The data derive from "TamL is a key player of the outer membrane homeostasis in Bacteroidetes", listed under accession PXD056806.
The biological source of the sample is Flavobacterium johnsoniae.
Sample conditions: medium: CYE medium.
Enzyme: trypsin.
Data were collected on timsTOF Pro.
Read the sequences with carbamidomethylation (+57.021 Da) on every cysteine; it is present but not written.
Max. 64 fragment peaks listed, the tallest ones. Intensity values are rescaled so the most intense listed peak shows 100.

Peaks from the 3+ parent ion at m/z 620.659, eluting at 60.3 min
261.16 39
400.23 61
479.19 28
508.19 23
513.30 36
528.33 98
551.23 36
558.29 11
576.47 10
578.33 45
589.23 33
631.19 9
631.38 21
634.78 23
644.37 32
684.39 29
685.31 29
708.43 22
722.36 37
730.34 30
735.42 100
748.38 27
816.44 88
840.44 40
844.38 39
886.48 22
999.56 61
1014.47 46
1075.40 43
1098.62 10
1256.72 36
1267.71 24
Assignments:
400.23: y4
528.33: y5
886.48: y9
999.56: y10
1098.62: y11
578.33: y12^2
816.44: y16^2
589.23: b5-NH3
844.38: b8-NH3
722.36: b14-NH3^2
Likeliest peptide: NNYDVVGVITAADKPAGR 90%
Chemical formula: C80H130N24O27
Calculated monoisotopic mass: 1858.9537 Da
Intensity explained: 42%
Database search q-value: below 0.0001
Source protein: Methionyl-tRNA formyltransferase (fmt, A5FNN7)
Protein positions: 25-42
Taxon: Flavobacterium johnsoniae